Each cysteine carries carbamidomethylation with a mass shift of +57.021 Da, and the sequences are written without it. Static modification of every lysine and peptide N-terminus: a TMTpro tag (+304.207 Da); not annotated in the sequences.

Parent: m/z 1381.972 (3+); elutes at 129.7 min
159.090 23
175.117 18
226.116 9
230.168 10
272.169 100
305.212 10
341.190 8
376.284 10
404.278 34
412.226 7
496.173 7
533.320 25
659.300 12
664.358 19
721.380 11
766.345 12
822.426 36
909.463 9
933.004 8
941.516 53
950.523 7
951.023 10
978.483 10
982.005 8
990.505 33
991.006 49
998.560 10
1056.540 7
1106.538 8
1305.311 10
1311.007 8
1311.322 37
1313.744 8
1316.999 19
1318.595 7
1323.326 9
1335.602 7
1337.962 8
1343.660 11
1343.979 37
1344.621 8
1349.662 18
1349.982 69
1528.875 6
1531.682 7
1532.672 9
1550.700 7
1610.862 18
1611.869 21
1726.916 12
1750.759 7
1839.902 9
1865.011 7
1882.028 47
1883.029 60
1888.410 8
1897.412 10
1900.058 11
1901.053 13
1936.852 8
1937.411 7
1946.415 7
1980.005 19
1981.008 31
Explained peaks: {"y(1)+": 175.12, "y(2)+": 272.17, "y(6)+": 1056.54, "y(14)+": 1980.01, "y(14)++": 990.51, "b(1)+": 404.28, "b(2)+": 533.32, "b(3)+": 664.36, "b(4)+": 721.38, "b(5)+": 822.43, "b(6)+": 909.46, "y(3)-H3PO4+": 341.19, "y(4)-H3PO4+": 412.23, "y(9)-H3PO4+": 1313.74, "y(14)-H3PO4+": 1882.03, "y(14)-H3PO4++": 941.52, "b(7)-H3PO4+": 978.48, "b(8)-H3PO4+": 1106.54, "b(10)-H3PO4+": 1335.60, "a(1)+": 376.28, "internal PQ": 226.12, "Imm-W": 159.09, "intact tag": 305.21, "y(14)++ iso1": 991.01, "y(14)-H3PO4+ iso1": 1883.03, "y(14)+ iso1": 1981.01}
Interpretation: VEMGTSS[+79.9663]QNDVDMSWIPQETLNQINKAS[+79.9663]PR (prob. 85%) / VEMGTS[+79.9663]SQNDVDMSWIPQETLNQINKAS[+79.9663]PR (prob. 10%)
Too few site-determining ions to place the modification firmly.
Calculated mass: 4142.9341 Da
Intensity explained: 57%
Bonds covered: 10 of 29
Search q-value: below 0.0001
Observed mass: 4142.894 Da

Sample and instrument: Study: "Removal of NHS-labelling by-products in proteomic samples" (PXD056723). Organisms in this study: Homo sapiens and Bos taurus. The protease used was trypsin. Note that the data were acquired on Orbitrap Ascend with HCD fragmentation.